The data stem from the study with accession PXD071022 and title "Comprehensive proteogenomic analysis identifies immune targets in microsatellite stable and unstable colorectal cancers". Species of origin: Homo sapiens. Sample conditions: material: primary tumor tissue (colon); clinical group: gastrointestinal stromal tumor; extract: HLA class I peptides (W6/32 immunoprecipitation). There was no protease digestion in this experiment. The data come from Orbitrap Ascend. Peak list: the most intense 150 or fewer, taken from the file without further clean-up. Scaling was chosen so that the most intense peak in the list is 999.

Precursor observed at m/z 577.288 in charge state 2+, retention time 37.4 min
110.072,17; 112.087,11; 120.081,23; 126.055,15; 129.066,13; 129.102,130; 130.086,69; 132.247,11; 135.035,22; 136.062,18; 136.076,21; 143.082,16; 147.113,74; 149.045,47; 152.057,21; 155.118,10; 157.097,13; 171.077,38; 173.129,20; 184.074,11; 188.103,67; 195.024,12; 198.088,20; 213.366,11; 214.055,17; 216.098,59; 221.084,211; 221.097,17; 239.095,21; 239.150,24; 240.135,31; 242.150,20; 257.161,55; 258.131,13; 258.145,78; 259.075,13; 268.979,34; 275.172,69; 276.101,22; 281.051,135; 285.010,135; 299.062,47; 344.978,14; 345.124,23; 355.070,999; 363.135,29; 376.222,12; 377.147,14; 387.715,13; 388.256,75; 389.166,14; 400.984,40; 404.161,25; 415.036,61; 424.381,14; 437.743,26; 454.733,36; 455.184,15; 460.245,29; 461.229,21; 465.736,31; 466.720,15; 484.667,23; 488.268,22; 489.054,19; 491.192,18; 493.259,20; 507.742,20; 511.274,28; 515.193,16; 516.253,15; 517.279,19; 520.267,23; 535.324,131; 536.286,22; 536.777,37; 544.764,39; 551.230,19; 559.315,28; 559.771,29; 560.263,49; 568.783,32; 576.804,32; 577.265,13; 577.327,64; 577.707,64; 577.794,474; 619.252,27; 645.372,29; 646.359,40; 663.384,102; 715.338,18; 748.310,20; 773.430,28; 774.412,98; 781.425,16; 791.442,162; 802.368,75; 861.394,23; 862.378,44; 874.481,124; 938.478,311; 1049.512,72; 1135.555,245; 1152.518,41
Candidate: NTM(+15.99)QQFLQK
Confidence in the match: 99%
PTMs: oxidation on M3
Theoretical neutral mass: 1152.5597 Da
Share of listed intensity explained: 34%
Bonds covered: 8 of 8
From protein: Protein FAM50A (FAM50A, Q14320)
Species: Homo sapiens
Order not fixed by the main ion series: none
Peak annotations: 938.478 is y7+ | 791.442 is y6+ | 535.324 is y4+ | 129.102 is y1-H2O+ | 874.481 is y7-CH4SO+ | 663.384 is y5+ | 774.412 is y6-NH3+ | 258.145 is y2-NH3+ | 388.256 is y3+ | 147.113 is y1+ | 130.086 is y1-NH3+ | 275.172 is y2+ | 188.103 is a2+ | 216.098 is b2+ | 257.161 is y2-H2O+ | 862.378 is b7-NH3+ | 646.359 is y5-NH3+ | 363.135 is b3+ | 619.252 is b5+ | 404.161 is M(+15.99)QQ internal | 120.081 is F immonium | 345.124 is b3-H2O+ | 520.267 is y8++ | 861.394 is b7-H2O+ | 488.268 is y8-CH4SO++ | 461.229 is y7-NH3++ | 198.088 is b2-H2O+ | 748.310 is b6-H2O+ | 517.279 is QQFL internal | 551.230 is M(+15.99)QQF internal | 491.192 is b4+ | 377.147 is TM(+15.99)Q internal | 387.715 is y6-NH3++